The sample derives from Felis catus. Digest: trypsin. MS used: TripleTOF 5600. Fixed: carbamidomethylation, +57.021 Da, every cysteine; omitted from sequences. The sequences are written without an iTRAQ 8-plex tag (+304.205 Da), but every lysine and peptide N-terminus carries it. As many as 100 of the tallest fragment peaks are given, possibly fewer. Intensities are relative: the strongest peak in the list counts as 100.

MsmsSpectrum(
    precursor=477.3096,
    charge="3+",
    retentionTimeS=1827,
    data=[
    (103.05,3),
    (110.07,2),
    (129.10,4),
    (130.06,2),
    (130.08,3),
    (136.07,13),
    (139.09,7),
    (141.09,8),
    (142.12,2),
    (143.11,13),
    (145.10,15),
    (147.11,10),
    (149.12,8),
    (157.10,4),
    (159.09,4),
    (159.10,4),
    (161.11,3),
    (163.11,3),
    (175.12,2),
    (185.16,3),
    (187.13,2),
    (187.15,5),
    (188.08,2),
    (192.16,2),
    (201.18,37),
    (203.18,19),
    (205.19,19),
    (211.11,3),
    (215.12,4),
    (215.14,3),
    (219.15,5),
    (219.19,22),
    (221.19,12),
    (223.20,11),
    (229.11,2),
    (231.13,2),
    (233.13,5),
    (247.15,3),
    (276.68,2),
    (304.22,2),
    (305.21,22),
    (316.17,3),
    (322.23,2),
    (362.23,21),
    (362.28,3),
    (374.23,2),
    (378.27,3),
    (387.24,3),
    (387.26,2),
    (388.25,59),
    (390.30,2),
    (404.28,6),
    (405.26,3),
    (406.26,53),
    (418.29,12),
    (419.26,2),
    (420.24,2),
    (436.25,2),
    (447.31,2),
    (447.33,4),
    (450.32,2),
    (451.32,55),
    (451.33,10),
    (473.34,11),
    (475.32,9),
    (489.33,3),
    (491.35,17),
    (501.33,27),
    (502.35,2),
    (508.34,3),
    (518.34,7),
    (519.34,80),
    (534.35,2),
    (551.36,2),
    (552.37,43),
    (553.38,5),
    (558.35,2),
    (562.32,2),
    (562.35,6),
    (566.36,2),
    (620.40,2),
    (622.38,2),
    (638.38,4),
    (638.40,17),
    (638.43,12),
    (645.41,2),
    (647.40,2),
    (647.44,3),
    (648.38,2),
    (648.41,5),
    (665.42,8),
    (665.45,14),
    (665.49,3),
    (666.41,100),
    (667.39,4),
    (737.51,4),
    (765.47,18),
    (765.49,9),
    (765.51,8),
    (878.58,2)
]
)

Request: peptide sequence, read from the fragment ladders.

The precursor at m/z 477.3096 with charge 3+ has a neutral mass of 1428.907 Da.

y ladder from the C-terminus, baseline water + proton = 19.018:
y1 451.32: +432.30 = K(+304.21)
y2 552.37: +101.05 = T
y3 665.45: +113.08 = L/I
From the last y ion to the intact peptide (MH+): 764.46 = an unread stretch

From the N-terminus, the b series, with one proton (1.007) as its origin:
b1 406.26: +405.25 = T with the terminal +304.21
b2 519.34: +113.08 = L/I
b3 666.41: +147.07 = F
b4 765.49: +99.08 = V
b5 878.58: +113.09 = L/I
From the final b ion to the full peptide (MH+, water subtracted): 533.32 = an unread stretch

With a calculated mass of 1428.917 Da, TIFVLTK is the matched peptide. The ladders do not distinguish L from I.

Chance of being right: 0.95
Peaks accounted for: 666.41: b3; 519.34: b2; 451.32: y1; 406.26: b1; 552.37: y2; 501.33: b2-H2O; 491.35: a2; 665.45: y3; 765.49: b4; 648.41: b3-H2O; 219.15: int. FV-CO; 647.44: y3-H2O; 247.15: int. FV; 378.27: a1; 534.35: y2-H2O; 276.68: y2^2+; 878.58: b5